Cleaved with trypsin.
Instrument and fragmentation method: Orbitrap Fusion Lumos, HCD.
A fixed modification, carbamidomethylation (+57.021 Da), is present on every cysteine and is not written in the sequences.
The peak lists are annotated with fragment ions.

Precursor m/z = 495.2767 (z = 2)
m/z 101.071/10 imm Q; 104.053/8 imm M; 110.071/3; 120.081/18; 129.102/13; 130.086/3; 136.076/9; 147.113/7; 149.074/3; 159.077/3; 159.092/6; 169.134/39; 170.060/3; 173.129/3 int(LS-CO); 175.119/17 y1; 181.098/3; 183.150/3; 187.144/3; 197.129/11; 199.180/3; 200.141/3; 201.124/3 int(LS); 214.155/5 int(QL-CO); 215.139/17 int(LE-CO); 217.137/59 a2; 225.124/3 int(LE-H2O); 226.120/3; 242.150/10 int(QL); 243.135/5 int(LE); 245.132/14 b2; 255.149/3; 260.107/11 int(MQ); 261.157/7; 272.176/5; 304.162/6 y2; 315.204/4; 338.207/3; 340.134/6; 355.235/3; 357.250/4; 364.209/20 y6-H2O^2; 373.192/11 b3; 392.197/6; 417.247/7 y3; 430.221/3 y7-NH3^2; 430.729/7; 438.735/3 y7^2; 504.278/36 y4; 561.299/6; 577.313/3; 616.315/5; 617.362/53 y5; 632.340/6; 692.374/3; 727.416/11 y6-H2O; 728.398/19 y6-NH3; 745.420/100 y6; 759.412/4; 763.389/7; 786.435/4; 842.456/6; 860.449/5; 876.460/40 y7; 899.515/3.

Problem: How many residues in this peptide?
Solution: 8 amino acid residues.

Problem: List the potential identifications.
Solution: IMQLSLER
Posterior probability: 99%
Other contenders: none in contention